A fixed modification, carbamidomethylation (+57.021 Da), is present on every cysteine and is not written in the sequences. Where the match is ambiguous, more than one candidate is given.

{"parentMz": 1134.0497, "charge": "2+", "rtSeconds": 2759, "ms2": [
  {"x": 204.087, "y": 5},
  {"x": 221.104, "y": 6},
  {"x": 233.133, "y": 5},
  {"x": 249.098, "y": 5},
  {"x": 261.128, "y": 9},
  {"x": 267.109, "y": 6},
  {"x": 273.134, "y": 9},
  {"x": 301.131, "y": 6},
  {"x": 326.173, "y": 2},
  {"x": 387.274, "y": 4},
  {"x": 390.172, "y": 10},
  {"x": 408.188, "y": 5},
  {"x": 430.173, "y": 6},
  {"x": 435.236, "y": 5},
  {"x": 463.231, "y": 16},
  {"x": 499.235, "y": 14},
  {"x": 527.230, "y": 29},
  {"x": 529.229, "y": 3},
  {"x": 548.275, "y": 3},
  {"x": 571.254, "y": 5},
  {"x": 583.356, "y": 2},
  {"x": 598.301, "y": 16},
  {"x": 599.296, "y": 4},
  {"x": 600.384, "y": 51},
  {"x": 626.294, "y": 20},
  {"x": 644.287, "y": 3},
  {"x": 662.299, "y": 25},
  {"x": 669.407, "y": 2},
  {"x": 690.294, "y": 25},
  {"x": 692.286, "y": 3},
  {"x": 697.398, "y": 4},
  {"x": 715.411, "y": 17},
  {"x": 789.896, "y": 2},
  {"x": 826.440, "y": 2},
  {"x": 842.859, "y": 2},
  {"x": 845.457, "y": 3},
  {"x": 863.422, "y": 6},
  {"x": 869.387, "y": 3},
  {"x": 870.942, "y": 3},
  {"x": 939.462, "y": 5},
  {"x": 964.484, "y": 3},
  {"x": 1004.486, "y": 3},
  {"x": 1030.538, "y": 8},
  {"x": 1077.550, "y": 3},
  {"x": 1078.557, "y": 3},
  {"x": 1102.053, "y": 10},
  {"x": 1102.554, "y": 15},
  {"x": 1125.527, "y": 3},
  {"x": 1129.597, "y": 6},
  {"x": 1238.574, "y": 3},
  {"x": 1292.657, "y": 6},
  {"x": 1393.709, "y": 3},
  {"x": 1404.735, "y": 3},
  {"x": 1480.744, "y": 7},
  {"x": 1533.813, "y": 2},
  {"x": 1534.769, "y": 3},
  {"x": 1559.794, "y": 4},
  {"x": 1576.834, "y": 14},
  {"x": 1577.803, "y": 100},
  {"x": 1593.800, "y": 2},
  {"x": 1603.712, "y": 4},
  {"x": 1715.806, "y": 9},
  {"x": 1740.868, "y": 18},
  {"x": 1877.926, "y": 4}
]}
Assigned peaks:
387.274  y3 +VIR
600.384  y5 +NV
715.411  y6 +N(+0.98)
1030.538  y8 +WE
1129.597  y9 +V
1292.657  y10 +Y
1393.709  y11 +T
1480.744  y12 +S
1577.803  y13 +P
1740.868  y14 +Y
870.942  y14^2
1877.926  y15 +H
939.462  y15^2
261.128  b2 +M(+15.99)L
390.172  b3 +E
527.230  b4 +H
690.294  b5 +Y
583.356  y5-NH3
826.440  y7-H2O
1559.794  y13-H2O
326.173  b3-CH4SO
463.231  b4-CH4SO
626.294  b5-CH4SO
1603.712  b13-CH4SO
233.133  a2
499.235  a4
662.299  a5
1102.053  prec-CH4SO^2
1125.527  prec-NH3^2
249.098  internal-EH-H2O
267.109  internal-EH
273.134  internal-HY-CO
301.131  internal-HY
430.173  internal-EHY
548.275  internal-PSTYV
1102.554  prec-CH4SO^2 M+1
ID: M(+15.99)LEHYPSTYVWEN(+0.98)NVVIR
ID confidence: 98%
Chemical formula: C103H151N25O31S | Error: +5.3 ppm | Bonds covered: 12 of 17 | Species: Galleria mellonella

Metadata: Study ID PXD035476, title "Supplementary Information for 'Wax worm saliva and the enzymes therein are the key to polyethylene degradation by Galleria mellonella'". Derived from Galleria mellonella. Sample conditions: material: saliva; time: larva; medium: beeswax. The sample was digested using trypsin. Run on Q Exactive HF.